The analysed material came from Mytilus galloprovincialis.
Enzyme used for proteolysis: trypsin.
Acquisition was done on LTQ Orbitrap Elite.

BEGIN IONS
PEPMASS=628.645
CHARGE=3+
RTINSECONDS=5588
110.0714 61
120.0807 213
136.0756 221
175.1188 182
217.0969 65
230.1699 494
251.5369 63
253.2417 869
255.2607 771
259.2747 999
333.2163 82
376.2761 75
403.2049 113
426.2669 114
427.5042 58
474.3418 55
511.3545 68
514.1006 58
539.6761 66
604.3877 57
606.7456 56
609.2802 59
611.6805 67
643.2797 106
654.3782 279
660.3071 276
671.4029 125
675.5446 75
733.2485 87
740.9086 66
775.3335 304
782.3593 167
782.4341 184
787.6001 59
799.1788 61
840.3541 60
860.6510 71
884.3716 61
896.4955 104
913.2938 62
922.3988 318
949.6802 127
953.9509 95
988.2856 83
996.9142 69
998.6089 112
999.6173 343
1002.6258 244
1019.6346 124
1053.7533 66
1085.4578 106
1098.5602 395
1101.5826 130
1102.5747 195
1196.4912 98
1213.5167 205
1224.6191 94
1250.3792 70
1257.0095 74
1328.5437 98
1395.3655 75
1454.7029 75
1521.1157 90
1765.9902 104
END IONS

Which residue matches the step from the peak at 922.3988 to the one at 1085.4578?
The difference is 163.0590, which corresponds to tyrosine (Y), residue mass 163.0633.

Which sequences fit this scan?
{"[TMT6plex]-GRIDQYFDQENNR": 0.99}

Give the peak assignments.
175.12 y1; 403.20 y3; 660.31 y5; 775.33 y6; 922.40 y7; 1085.46 y8; 1213.52 y9; 1328.54 y10; 671.40 b4; 1224.62 b8; 643.28 y5-NH3; 1196.49 y9-NH3; 426.27 b2-NH3; 654.38 b4-NH3; 782.43 b5-NH3; 120.08 F immonium; 136.08 Y immonium; 230.17 whole tag

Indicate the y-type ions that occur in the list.
y1, y3, y5, y6, y7, y8, y9 and y10.

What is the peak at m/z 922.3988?
The peak at m/z 922.3988 is y7: the last 7 residues (FDQENNR), charge 1+.

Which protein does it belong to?
Uncharacterized protein (MGAL_10B052215, A0A8B6CHD2), residues 111 to 123.